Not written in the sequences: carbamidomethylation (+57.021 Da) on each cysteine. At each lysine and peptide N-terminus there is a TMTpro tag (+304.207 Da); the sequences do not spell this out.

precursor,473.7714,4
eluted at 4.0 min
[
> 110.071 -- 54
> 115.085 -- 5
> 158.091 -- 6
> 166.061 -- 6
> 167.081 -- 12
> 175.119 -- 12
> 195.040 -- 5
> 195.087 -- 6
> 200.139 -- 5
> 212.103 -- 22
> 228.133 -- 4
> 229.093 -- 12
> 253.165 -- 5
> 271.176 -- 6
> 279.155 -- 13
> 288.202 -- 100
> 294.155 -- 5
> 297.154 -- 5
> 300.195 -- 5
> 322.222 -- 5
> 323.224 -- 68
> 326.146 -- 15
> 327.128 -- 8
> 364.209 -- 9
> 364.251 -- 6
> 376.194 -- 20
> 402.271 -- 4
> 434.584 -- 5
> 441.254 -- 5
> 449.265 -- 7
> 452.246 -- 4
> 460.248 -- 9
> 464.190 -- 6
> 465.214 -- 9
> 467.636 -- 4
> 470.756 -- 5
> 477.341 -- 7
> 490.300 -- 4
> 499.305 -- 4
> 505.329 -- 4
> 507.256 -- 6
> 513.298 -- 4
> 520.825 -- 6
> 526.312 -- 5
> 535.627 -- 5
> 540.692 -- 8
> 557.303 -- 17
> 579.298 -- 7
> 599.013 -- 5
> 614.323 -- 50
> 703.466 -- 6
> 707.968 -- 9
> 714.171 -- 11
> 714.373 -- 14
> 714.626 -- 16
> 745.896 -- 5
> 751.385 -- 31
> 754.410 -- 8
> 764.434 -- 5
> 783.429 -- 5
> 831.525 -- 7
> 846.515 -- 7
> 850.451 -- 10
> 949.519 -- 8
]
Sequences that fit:
  PNNLSLVVHGPGDLR, 99%
Mods: only the fixed ones | Error: -1.9 ppm | Cleavages seen: 9 of 14 | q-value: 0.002 | Protein's organism: Homo sapiens | Neutral mass: 1891.056 Da
Fragment ions: 110.071 [immonium H], 158.091 [y1-NH3], 175.119 [y1], 195.087 [internal HG], 200.139 [internal NL-CO], 212.103 [internal GPG], 228.133 [internal NL], 229.093 [internal NN], 271.176 [y2-NH3], 279.155 [y5^2], 288.202 [y2], 294.155 [internal VHG], 327.128 [internal GPGD], 376.194 [y7^2], 402.271 [b1], 460.248 [y4], 557.303 [y5], 614.323 [y6], 745.896 [y14^2], 751.385 [y7], 850.451 [y8], 949.519 [y9]

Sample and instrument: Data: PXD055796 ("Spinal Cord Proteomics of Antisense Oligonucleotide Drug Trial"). Sample from Homo sapiens. Experimental condition: run type: fraction series; material: spinal cord tissue; extract: high-pH reversed-phase peptide fraction; fraction: 05. Digestion was done with trypsin. Instrument: Orbitrap Astral, HCD.